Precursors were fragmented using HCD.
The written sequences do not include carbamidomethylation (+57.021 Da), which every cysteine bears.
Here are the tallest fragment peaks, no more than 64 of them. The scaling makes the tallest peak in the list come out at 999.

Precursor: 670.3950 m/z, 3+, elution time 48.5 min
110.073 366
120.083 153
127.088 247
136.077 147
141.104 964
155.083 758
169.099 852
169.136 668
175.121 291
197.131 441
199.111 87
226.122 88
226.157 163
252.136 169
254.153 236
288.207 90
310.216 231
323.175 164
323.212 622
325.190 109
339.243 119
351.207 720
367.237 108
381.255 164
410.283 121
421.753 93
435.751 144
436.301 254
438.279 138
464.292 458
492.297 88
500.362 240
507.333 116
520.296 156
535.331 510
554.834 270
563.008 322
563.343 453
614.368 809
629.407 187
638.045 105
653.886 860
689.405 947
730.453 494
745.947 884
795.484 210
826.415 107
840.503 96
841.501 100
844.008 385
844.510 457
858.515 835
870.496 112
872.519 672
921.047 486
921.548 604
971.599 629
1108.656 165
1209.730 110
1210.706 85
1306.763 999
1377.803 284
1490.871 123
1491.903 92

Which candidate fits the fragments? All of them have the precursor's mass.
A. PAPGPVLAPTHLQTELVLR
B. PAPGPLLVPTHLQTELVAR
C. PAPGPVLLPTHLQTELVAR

A, sequence PAPGPVLAPTHLQTELVLR. Matched b and y ions stand at 20 for A, 7 for B and 11 for C.

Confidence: high
Peak assignments: 110.073 immonium H, 127.088 int(PG-CO), 141.104 a2, 155.083 int(PG), 169.099 b2, 169.136 int(PV-CO), 175.121 y1, 197.131 int(PV), 199.111 int(PT), 226.122 int(APG), 252.136 int(PGP), 254.153 int(GPV), 288.207 y2, 310.216 int(PVL), 323.175 b4, 351.207 int(PGPV), 367.237 int(GPVL), 381.255 int(PVLA), 464.292 int(PGPVL), 500.362 y4, 535.331 int(PGPVLA), 554.834 y9++, 614.368 b7-H2O, 629.407 y5, 638.045 y18+++, 653.886 y11++, 689.405 y12++, 730.453 y6, 745.947 y13++, 795.484 y14++, 840.503 y7-H2O, 841.501 y7-H2O iso1, 844.008 y15++, 844.510 y15++ iso1, 858.515 y7, 872.519 y16++, 921.047 y17++, 921.548 y17++ iso1, 971.599 y8, 1108.656 y9, 1306.763 y11, 1377.803 y12